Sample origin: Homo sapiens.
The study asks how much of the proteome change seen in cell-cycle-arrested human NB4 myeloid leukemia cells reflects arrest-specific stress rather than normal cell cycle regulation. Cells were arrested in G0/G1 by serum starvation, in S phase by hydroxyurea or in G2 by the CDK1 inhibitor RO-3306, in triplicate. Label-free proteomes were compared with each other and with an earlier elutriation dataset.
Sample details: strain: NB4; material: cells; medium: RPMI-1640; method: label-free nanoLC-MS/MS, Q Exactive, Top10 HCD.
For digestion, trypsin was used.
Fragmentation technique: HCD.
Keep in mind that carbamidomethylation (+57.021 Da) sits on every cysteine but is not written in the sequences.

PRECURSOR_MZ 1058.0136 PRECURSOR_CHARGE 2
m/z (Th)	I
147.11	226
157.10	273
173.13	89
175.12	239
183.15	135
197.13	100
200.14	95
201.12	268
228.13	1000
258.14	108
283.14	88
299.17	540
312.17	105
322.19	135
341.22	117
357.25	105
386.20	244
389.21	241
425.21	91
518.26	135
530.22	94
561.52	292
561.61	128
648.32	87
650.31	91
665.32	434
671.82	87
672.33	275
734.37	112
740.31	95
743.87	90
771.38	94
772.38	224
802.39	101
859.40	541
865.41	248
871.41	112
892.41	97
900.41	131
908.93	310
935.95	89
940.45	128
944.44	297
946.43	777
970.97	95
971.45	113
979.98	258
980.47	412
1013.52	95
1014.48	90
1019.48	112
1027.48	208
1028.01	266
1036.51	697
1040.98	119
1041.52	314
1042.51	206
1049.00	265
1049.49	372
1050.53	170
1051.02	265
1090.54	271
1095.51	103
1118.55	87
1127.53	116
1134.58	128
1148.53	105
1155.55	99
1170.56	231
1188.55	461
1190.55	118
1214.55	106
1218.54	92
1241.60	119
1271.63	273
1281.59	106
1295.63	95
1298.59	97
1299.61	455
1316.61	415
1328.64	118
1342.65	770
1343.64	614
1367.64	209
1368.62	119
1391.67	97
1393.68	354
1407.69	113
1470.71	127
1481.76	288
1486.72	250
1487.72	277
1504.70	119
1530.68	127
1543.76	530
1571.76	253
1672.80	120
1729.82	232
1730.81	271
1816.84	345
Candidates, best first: {"(carb)-LAASGEGGLQELSGHFENQK": "fairly confident, 90%"}
PTMs: carbamylation on the N-terminus; Bond coverage: 16 of 19; Source protein: Drebrin (DBN1, Q16643); Location: 43-62; Measured neutral mass: 2114.013 Da
Fragment ions: 147.11 [y1]; 157.10 [b1]; 173.13 [int LS-CO]; 200.14 [a2]; 201.12 [int LS]; 228.13 [b2]; 258.14 [y2-NH3]; 299.17 [b3]; 386.20 [b4]; 389.21 [y3]; 425.21 [b5-H2O]; 518.26 [y4]; 650.31 [y11-NH3^2]; 665.32 [y5]; 743.87 [y13^2]; 772.38 [y14^2]; 802.39 [y6]; 859.40 [y7]; 865.41 [y16^2]; 900.41 [y17-NH3^2]; 908.93 [y17^2]; 944.44 [y18^2]; 946.43 [y8]; 970.97 [y19-H2O^2]; 971.45 [y19-NH3^2]; 979.98 [y19^2]; 980.47 [y19^2 M+1]; 1041.52 [y9-H2O]; 1042.51 [y9-NH3]; 1049.00 [precursor-H2O^2]; 1049.49 [precursor-NH3^2]; 1170.56 [y10-H2O]; 1188.55 [y10]; 1295.63 [b14-H2O]; 1298.59 [y11-H2O]; 1299.61 [y11-NH3]; 1316.61 [y11]; 1486.72 [y13]; 1487.72 [y13 M+1]; 1543.76 [y14]; 1672.80 [y15]; 1729.82 [y16]; 1730.81 [y16 M+1]; 1816.84 [y17]